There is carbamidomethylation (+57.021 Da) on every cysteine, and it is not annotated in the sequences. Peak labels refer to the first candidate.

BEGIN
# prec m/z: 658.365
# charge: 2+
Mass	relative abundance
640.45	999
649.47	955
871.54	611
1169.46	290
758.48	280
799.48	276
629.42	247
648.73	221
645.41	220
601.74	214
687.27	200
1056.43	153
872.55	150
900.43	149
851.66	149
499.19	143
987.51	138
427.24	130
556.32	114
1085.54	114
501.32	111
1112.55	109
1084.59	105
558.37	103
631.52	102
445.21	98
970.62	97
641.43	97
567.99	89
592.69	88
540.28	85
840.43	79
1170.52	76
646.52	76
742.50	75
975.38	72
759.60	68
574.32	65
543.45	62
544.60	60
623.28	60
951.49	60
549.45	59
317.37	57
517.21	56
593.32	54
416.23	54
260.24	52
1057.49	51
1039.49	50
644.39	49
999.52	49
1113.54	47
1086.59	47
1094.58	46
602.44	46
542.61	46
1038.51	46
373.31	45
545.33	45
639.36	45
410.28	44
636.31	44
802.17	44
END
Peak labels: 260.24 = y2 +LK, 373.31 = y3 +L, 501.32 = y4 +Q, 629.42 = y5 +Q, 742.50 = y6 +I, 799.48 = y7 +G, 900.43 = y8 +T, 987.51 = y9 +S, 558.37 = y10²⁺ +Q, 601.74 = y11²⁺ +S, 416.23 = b4, 517.21 = b5 +T, 574.32 = b6 +G, 687.27 = b7 +I, 1056.43 = b10 +QQL, 1169.46 = b11 +L, 499.19 = b5-H2O, 1038.51 = b10-H2O, 1039.49 = b10-NH3, 649.47 = precursor-H2O²⁺, 1057.49 = b10+i, 1170.52 = b11+i
Ranked matches:
1. (+42.01)-ASQSTGIQQLLK: 99%
Mods: acetylation on the N-terminus; Chemical formula: C56H98N16O20; Bond coverage: 11 of 11; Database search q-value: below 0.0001; Measured neutral mass: 1314.715 Da

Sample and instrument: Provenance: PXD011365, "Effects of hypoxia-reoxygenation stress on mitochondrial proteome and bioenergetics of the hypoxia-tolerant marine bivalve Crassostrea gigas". Taxonomy: Magallana gigas. Sample details: material: gill mitochondria; extract: phosphoprotein-enriched mitochondrial proteins. Protease: trypsin. Low-resolution MS/MS; allow 0.5 m/z on fragment masses.